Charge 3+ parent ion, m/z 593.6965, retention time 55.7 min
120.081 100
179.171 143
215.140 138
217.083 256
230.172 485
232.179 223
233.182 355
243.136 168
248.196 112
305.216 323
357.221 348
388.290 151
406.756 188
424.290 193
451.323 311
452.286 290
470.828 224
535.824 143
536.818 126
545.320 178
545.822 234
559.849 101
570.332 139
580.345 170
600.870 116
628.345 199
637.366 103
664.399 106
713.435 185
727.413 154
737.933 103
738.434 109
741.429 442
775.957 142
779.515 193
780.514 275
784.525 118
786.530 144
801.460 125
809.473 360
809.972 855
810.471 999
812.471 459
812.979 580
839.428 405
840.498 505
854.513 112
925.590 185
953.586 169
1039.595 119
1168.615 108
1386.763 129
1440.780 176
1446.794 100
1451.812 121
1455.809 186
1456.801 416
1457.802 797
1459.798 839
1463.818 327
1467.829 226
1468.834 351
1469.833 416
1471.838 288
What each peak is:
451.323 y1 +K[TMTpro]
470.828 y3^2+ +GK[TMTpro]
664.399 y7^2+
452.286 b1 +[TMTpro]-F
580.345 b2 +Q
637.366 b3 +G
839.428 b5 +SD
424.290 a1
120.081 immonium F
305.216 intact tag
First choice: [TMTpro]-FQGSDGK[TMTpro]K[TMTpro]
Conf.: 0.90
Alternatives: n/a
Modifications: a TMTpro tag on the N-terminus, a TMTpro tag on K7 and a TMTpro tag on K8
Formula: C61[13C]21H134N14[15N]6O22
Theoretical neutral mass: 1778.0508 Da
Precursor error: +9.5 ppm
Explained intensity: 13%
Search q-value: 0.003
Protein: KH domain-containing, RNA-binding, signal transduction-associated protein 2 (Khdrbs2, Q9WU01)
Residues: 35-42
Protein's organism: Mus musculus
Observed mass: 1778.068 Da

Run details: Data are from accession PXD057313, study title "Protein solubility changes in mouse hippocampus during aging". Species of origin: Mus musculus. Conditions of this sample: run type: fraction series; material: hippocampus; fraction: 12. The protease used was trypsin. Instrument = Orbitrap Exploris 480; fragmentation = HCD.